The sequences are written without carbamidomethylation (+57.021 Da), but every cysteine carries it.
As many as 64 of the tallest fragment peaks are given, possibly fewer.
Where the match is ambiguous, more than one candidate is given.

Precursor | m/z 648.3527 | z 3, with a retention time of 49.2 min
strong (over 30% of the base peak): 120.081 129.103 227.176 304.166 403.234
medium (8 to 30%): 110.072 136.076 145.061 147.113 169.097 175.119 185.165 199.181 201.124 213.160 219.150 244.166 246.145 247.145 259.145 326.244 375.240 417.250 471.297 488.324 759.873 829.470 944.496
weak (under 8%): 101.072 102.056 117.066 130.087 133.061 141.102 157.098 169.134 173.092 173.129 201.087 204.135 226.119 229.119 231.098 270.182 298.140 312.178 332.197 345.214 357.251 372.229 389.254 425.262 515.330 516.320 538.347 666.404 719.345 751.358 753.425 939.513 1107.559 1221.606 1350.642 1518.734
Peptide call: ILVVPAENYDYQILHR (confidence 0.99)
Formula: C90H139N23O25
Bond coverage: 13 of 15
Neutral mass: 1942.036 Da
Ion assignments: {"175.119": "y1", "312.178": "y2", "425.262": "y3", "538.347": "y4", "666.404": "y5", "829.470": "y6", "944.496": "y7", "1107.559": "y8", "1221.606": "y9", "1350.642": "y10", "1518.734": "y12", "759.873": "y12(2+)", "227.176": "b2", "326.244": "b3", "751.358": "y12-NH3(2+)", "199.181": "a2", "298.140": "internal PAE", "101.072": "immonium Q", "102.056": "immonium E", "110.072": "immonium H", "136.076": "immonium Y"}

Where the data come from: Proteins were proteolysed with trypsin. The experiment used Q Exactive HF-X as its mass spectrometer.